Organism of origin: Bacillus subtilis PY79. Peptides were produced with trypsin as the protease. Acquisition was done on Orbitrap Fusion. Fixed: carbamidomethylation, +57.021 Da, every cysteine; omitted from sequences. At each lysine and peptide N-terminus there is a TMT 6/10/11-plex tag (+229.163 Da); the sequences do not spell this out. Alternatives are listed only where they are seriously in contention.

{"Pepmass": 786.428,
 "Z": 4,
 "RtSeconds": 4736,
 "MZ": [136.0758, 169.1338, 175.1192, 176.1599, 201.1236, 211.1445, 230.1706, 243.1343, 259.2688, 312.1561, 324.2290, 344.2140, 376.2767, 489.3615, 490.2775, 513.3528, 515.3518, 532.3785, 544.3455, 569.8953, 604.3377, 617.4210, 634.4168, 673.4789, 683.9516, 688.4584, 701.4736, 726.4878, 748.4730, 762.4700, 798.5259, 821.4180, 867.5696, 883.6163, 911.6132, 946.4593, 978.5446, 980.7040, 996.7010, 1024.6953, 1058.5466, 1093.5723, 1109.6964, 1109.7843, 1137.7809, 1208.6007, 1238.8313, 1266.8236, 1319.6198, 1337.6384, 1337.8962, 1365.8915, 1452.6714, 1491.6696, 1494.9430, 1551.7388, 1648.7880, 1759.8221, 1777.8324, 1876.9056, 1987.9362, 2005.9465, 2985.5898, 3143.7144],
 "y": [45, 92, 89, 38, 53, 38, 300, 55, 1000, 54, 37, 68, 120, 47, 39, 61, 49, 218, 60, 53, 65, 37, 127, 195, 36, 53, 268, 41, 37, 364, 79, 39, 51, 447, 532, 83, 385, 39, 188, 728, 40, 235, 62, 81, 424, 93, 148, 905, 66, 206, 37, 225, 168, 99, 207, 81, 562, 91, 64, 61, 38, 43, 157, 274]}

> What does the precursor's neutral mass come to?
From (m/z − 1.00728) × 4 we get 3141.683 Da.

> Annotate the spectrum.
175.1192: y1, 532.3785: y2, 762.4700: y4, 978.5446: y6, 1093.5723: y7, 1208.6007: y8, 1337.6384: y9, 1452.6714: y10, 1551.7388: y11, 1648.7880: y12, 1777.8324: y13, 1876.9056: y14, 2005.9465: y15, 344.2140: b1, 701.4736: b2, 798.5259: b3, 911.6132: b4, 1024.6953: b5, 1137.7809: b6, 1266.8236: b7, 1365.8915: b8, 1494.9430: b9, 515.3518: y2-NH3, 1759.8221: y13-H2O, 1987.9362: y15-H2O, 673.4789: a2, 883.6163: a4, 996.7010: a5, 1109.7843: a6, 1238.8313: a7, 1337.8962: a8, 211.1445: internal PI, 243.1343: internal LE, 312.1561: internal PVD, 324.2290: internal PIL, 230.1706: tag ion

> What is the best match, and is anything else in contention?
NKPILLEVEPVDEDDTDTEKR
Confidence in the match: 0.90
Probable co-eluting peptide: VM(+15.99)QPEDLAEYM(+15.99)VAQLK, charge 3, m/z 785.75; its peaks: 376.2767: y1, 489.3615: y2, 604.3377: b3, 617.4210: y3, 688.4584: y4, 1058.5466: b7